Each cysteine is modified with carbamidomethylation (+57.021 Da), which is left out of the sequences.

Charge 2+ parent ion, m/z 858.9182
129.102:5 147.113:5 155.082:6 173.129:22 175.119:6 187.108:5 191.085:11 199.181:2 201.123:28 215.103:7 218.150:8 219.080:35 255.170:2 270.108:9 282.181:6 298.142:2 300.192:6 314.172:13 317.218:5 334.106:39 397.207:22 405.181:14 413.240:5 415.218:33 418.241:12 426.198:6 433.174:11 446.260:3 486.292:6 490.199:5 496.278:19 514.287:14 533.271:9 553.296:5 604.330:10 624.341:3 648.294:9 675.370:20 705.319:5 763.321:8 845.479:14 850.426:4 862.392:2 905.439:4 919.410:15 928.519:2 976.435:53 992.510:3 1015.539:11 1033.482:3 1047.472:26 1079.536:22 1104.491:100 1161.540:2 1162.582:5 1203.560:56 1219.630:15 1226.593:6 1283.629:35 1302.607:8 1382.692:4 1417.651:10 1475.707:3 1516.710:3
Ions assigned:
a2 173.129
y1 175.119
int VD-CO 187.108
b2 201.123
int VD 215.103
b3-H2O 282.181
b3 300.192
int VVD 314.172
b4-H2O 397.207
int VVDV 413.240
b4 415.218
y4 418.241
a5 486.292
b5-H2O 496.278
b5 514.287
y5 533.271
y6 648.294
y7 763.321
y8 862.392
y9 919.410
y10 976.435
y11 1047.472
y12 1104.491
y13 1203.560
y15 1417.651
y16 1516.710
Match: TVVDVVGAGGVDDDATAR
P(correct): 90%
Elemental formula: C70H117N21O29
Theoretical neutral mass: 1715.8326 Da
Error: -6.3 ppm
Intensity explained: 58%
Bonds covered: 14 of 17
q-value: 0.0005
Protein: Uncharacterized protein (SMACR_03909, A0A8S9A0J9)
Residues: 269-286
Precursor neutral mass: 1715.822 Da

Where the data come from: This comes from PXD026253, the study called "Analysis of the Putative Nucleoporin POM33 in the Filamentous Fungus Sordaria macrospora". Origin (species): Sordaria macrospora. Experimental condition: material: mycelium; medium: biomalt maize medium (BMM), liquid; time: 3 days growth; extract: anti-TagRFP-T pulldown, in-gel tryptic digest. Protease for the digest: trypsin. Instrument for these spectra: Q Exactive HF. Note that fragments of known charge are reported as if singly charged.